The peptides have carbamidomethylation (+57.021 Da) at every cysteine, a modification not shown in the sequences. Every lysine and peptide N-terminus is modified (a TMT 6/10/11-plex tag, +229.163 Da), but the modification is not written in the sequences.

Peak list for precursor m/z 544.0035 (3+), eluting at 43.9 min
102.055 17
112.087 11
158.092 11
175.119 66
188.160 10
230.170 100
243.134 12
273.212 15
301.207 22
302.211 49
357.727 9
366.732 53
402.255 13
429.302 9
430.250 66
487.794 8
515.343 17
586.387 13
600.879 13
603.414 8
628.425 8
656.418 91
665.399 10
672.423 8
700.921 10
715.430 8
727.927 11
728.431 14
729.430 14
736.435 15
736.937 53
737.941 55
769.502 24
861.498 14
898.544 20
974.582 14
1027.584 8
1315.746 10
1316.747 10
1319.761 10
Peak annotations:
E immonium 102.055
R-NH3 immonium 112.087
y1-NH3 158.092
y1 175.119
tag ion 230.170
internal EL 243.134
a1 273.212
b1 301.207
y3(2+) 302.211
y4-H2O(2+) 357.727
y4(2+) 366.732
a2 402.255
internal AK 429.302
b2 430.250
y6(2+) 487.794
a3 515.343
y3-NH3 586.387
y8(2+) 600.879
y3 603.414
a4 628.425
b4 656.418
y9(2+) 665.399
y4-NH3 715.430
b5 769.502
y5 861.498
b6 898.544
y6 974.582
b7 1027.584
Putative peptide: AELLLEEAKR
Estimated probability: 99%
Formula: C67[13C]8H130N16[15N]2O21
Calculated mass: 1628.9867 Da
Intensity explained: 76%
Cleavages seen: 7 of 9
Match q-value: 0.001
From protein: Laminin subunit beta-1 (Lamb1, P02469)
Protein positions: 1571-1580

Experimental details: The sample is from Mus musculus. Sample conditions: strain: C57BL/6 background; material: tibialis anterior muscle; health: mixed: healthy and Duchenne muscular dystrophy models; multiplexed genotypes: wild type, mdx, mdx52 (3 mice each); fraction: IEF fraction 64. Protein cleavage by trypsin. Spectra were acquired by HCD fragmentation; the instrument was Q Exactive.